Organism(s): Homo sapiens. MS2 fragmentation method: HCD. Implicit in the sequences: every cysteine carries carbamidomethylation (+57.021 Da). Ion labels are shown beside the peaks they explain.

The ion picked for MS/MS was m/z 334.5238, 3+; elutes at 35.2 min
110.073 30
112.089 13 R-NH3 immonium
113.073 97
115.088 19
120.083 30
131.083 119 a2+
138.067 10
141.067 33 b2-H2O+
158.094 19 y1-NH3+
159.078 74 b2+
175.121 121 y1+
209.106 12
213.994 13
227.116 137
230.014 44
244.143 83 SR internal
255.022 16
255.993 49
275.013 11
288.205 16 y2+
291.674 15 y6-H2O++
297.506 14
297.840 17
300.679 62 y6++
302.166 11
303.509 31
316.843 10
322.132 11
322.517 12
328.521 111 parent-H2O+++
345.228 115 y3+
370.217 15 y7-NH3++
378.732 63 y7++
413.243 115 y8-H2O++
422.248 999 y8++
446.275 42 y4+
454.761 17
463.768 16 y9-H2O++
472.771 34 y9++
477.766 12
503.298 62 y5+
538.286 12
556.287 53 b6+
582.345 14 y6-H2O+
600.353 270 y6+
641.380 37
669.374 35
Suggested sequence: GTSRPGTGLR
Probability correct: 99%
Modified residues: none; Monoisotopic mass: 1000.5414 Da; Precursor mass error: +8.2 ppm; Explained intensity: 78%; Bonds covered: 9 of 9; Source protein: Autoimmune regulator (AIRE, O43918); Protein's organism: Homo sapiens